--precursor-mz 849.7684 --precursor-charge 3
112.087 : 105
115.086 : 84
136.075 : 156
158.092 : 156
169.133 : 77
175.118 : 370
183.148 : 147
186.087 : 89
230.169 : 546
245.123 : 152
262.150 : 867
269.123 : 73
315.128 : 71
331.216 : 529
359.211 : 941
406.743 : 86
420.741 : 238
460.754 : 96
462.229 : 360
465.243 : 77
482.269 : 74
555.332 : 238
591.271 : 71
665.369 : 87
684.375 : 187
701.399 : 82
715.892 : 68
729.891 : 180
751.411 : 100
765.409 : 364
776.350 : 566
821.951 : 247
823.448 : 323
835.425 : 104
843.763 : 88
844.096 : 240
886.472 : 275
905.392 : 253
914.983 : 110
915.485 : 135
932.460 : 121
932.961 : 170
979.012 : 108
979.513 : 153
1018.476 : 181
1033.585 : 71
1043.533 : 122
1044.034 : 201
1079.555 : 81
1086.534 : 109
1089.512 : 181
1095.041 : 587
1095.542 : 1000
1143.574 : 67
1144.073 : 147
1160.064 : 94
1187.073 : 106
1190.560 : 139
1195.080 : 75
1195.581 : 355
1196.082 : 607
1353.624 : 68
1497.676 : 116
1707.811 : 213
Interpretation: (+229.16)-EPVERPIGSYTALEGQEAESR - 99%
Molecular formula: C106[13C]4H176N29[15N]O39 | Error: +0.7 ppm | Intensity explained: 84% | Backbone bonds with an ion: 16 of 20
Peak identities:
m/z 1095.542: y20++ isotope
m/z 359.211: b1
m/z 262.150: y2
m/z 1095.041: y20++
m/z 776.350: y7
m/z 230.169: tag ion
m/z 331.216: a1
m/z 175.118: y1
m/z 765.409: b12++
m/z 462.229: y4
m/z 823.448: b5-NH3
m/z 886.472: b14++
m/z 905.392: y8
m/z 821.951: b13++
m/z 844.096: precursor-NH3+++
m/z 555.332: b3
m/z 420.741: b5++
m/z 1707.811: y16
m/z 1044.034: b17++ isotope
m/z 684.375: b4
m/z 1018.476: y9
m/z 1089.512: y10
m/z 729.891: b11++
m/z 932.961: y17++ isotope
m/z 136.075: imm. Y
m/z 158.092: y1-NH3
m/z 979.513: b16++ isotope
m/z 245.123: y2-NH3
m/z 1144.073: b19++ isotope
m/z 1190.560: y11
m/z 915.485: b15++ isotope
m/z 1043.533: b17++
m/z 932.460: y17++
m/z 1497.676: y14
m/z 914.983: b15++
m/z 1086.534: y20-NH3++
m/z 979.012: b16++
m/z 112.087: imm. R-NH3
m/z 460.754: b6-NH3++
m/z 186.087: int. GQ
m/z 843.763: precursor-H2O+++
m/z 482.269: int. PVER
m/z 315.128: int. EGQ
m/z 1033.585: b7-NH3
m/z 591.271: y5
m/z 1353.624: y12
m/z 1143.574: b19++

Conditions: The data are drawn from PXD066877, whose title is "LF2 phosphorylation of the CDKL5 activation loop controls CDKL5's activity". Sample organism: Chlamydomonas reinhardtii. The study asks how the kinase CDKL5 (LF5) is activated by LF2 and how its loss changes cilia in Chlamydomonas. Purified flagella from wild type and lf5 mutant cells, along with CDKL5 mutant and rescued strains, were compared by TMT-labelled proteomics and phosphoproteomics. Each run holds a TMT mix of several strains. The sample: method: TMT 6-plex, Q Exactive Plus. The digesting enzyme was trypsin. Fragmentation used: HCD.